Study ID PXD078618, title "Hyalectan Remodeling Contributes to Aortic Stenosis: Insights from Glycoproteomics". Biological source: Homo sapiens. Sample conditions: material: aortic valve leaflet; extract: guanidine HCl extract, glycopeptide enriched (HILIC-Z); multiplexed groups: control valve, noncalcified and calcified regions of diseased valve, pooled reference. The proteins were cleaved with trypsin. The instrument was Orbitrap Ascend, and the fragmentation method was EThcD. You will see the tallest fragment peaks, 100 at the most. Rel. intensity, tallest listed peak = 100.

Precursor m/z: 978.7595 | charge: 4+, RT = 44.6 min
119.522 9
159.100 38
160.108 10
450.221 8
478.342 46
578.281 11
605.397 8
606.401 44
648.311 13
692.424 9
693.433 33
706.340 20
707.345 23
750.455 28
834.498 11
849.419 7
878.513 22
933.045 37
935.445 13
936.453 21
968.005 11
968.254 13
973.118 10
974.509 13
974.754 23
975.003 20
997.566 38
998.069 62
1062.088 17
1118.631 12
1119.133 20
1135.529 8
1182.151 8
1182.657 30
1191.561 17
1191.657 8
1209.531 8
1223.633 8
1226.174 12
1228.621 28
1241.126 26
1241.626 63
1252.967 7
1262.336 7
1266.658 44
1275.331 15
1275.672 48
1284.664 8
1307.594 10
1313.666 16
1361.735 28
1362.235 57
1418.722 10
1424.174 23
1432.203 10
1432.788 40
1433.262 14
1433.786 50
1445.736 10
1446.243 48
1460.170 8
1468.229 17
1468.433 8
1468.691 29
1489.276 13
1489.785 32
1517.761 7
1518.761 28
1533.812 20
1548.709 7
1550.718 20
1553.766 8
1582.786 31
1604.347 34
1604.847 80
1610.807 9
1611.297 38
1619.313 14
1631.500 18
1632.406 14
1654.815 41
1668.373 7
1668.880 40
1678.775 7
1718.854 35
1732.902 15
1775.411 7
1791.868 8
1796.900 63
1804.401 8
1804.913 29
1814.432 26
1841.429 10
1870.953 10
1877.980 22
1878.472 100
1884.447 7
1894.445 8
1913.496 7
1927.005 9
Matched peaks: 159.10: z1, 450.22: z3, 478.34: c1, 578.28: z4, 605.40: c2-H, 606.40: c2, 692.42: c3-H, 693.43: c3, 706.34: z5, 707.35: z5+H, 750.46: c4, 849.42: z7+H, 878.51: c5, 933.05: c11^2+, 935.45: z8, 936.45: z8+H, 974.51: precursor-NH3^4+, 974.75: precursor-NH3^4+ 13C, 975.00: precursor-NH3^4+ 13C2, 997.57: c12^2+, 998.07: c12^2+ 13C, 1062.09: c13^2+, 1118.63: c14^2+, 1119.13: c14^2+ 13C, 1182.66: c15^2+, 1191.56: z11, 1226.17: c16^2+, 1241.13: z20^2+, 1241.63: z20^2+ 13C, 1307.59: z12+H, 1361.74: c19^2+, 1362.24: c19^2+ 13C, 1432.79: c10, 1433.79: c10 13C, 1489.79: c22^2+, 1517.76: y25-NH3^2+, 1548.71: y15-NH3, 1550.72: z15+H, 1604.35: c25^2+, 1604.85: c25^2+ 13C, 1610.81: z27^2+, 1668.37: c26^2+, 1678.78: z16+H, 1791.87: z17+H, 1796.90: b28-NH3^2+, 1877.98: c29^2+
Rank 1: [TMTpro]-RQSGQTDPLQK[TMTpro]EELQSGVDAANSAAQQYQR (confidence 0.99)
Modifications: a TMTpro tag on the N-terminus and a TMTpro tag on K11
Molecular formula: C151[13C]14H269N47[15N]4O58
Error: +1.8 ppm
Share of listed intensity explained: 55%
Cleavages seen: 18 of 29
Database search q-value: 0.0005
Organism: Homo sapiens
Stretches of unproven order: T6-Q10, G17-D19, A20-N22, S23-A25, Y28-Q29